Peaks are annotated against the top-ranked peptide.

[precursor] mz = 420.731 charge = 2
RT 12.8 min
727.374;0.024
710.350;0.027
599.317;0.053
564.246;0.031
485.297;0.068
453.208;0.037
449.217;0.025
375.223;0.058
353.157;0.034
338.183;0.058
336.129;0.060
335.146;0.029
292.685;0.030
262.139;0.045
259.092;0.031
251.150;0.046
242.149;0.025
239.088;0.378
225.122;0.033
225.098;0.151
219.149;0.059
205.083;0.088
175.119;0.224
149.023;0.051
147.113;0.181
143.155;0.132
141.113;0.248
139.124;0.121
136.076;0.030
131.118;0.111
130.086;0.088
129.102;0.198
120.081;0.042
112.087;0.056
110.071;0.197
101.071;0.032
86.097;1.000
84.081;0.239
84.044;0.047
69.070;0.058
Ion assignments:
y1 +K 147.113
y2 +D 262.139
y3 +L 375.223
y5 +SH 599.317
y6 +Q 727.374
b2 +IQ 242.149
y1-H2O 129.102
y1-NH3 130.086
y6-NH3 710.350
b2-NH3 225.122
b4-NH3 449.217
int(QSH-H2O) 335.146
int(SHL) 338.183
int(QSH) 353.157
int(SHLD) 453.208
imm. Q-NH3 84.044
imm. K-NH3 84.081
imm. L/I 86.097
imm. Q 101.071
imm. H 110.071
Putative peptide: IQSHLDK - secure
Calculated monoisotopic mass: 839.4501 Da
Matched intensity: 55%
Backbone bonds with an ion: 5 of 6
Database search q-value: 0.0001
Stretches of unproven order: S3-H4

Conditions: Species sampled: Schistosoma mansoni. Conditions of this sample: material: male head; time: adult, 45 days after mouse infection; sex: male. Digested with trypsin.